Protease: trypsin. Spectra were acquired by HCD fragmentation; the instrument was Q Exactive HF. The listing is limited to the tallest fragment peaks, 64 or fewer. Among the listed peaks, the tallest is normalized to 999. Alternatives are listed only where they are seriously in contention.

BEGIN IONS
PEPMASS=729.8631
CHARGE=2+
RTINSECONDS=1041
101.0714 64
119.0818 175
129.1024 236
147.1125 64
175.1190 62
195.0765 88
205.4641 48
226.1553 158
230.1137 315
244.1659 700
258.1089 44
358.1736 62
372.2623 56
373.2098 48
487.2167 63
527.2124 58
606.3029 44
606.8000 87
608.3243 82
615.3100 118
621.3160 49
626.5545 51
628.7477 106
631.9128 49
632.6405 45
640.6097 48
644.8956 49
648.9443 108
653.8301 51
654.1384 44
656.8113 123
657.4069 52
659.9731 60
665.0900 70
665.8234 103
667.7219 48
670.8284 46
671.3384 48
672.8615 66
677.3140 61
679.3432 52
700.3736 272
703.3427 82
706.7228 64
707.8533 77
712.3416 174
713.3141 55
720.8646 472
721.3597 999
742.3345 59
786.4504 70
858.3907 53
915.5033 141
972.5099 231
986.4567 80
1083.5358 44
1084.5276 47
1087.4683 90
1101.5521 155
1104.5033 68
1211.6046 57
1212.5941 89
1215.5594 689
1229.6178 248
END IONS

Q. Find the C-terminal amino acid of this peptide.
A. Lysine (K).

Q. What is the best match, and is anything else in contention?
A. TQQEGEEREKPK, 99%

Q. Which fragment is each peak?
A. 147.1125 = y1, 244.1659 = y2, 372.2623 = y3, 657.4069 = y5, 786.4504 = y6, 915.5033 = y7, 972.5099 = y8, 1101.5521 = y9, 1229.6178 = y10, 615.3100 = y10++, 679.3432 = y11++, 230.1137 = b2, 358.1736 = b3, 487.2167 = b4, 1087.4683 = b9, 1215.5594 = b10, 656.8113 = b11++, 129.1024 = y1-H2O, 226.1553 = y2-H2O, 1083.5358 = y9-H2O, 1084.5276 = y9-NH3, 1211.6046 = y10-H2O, 1212.5941 = y10-NH3, 606.3029 = y10-H2O++, 606.8000 = y10-NH3++, 670.8284 = y11-NH3++, 527.2124 = b5-NH3, 720.8646 = p-H2O++, 721.3597 = p-NH3++, 258.1089 = QE internal, 101.0714 = imm Q